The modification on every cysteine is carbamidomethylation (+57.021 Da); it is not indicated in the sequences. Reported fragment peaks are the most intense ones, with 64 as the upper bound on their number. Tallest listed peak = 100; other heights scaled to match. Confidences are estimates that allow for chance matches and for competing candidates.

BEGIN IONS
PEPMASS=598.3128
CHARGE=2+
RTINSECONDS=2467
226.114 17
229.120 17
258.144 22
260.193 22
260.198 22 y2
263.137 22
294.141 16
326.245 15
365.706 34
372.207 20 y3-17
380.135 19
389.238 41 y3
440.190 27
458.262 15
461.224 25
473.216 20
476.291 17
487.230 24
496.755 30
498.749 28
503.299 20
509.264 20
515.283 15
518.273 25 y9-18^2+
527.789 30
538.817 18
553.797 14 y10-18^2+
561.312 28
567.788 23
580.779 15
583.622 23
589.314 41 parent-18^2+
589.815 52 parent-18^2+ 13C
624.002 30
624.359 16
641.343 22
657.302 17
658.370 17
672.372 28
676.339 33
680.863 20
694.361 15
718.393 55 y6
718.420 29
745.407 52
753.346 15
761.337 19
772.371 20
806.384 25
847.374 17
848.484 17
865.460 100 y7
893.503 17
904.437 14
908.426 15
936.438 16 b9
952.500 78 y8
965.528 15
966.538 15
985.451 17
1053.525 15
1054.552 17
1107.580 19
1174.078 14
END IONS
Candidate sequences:
- AATSFSELEIK | 0.98
Precursor error: -1.8 ppm; Explained intensity: 30%; Cleavages seen: 5 of 10; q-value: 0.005; Source protein: Acyltransferase (NEF87_000964, A0ABY6HMD7); Taxon: Candidatus Lokiarchaeum

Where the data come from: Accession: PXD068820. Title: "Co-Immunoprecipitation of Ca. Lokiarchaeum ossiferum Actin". The material is from Candidatus Lokiarchaeum ossiferum. Sample conditions: material: formaldehyde-crosslinked cell lysate; treatment: anti-Lokiactin antibody pull-down; extract: immunoprecipitation, on-bead digest. Enzymatic digestion was performed using trypsin. Acquired on timsTOF HT.